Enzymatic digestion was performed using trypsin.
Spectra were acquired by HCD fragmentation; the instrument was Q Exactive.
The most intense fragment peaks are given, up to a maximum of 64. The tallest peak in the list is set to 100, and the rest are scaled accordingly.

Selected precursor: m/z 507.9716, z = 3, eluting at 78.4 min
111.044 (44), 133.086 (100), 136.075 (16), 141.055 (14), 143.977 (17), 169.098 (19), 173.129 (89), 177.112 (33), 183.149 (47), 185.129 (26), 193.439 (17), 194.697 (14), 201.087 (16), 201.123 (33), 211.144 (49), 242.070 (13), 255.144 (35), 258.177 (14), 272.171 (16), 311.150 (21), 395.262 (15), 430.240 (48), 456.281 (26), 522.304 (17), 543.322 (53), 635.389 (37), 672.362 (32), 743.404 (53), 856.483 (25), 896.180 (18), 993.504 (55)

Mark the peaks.
272.17 → y2 +PR
430.24 → y4 +SA
543.32 → y5 +L
672.36 → y6 +E
743.40 → y7 +A
856.48 → y8 +I
201.12 → b2 +TV
456.28 → b5 +IAA
255.14 → y2-NH3
173.13 → a2
169.10 → internal-AP
183.15 → internal-PL-CO
185.13 → internal-IA
201.09 → internal-AE
211.14 → internal-PL
395.26 → internal-APLI

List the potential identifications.
  TVIAAPLIAELSAPR, probability 99%

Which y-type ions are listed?
y2, y4, y5, y6, y7 and y8.

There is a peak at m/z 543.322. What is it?
m/z 543.322 represents y5, namely the last 5 residues (LSAPR), charge 1+.

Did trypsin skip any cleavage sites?
No site was missed.

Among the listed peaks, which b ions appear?
b2 and b5.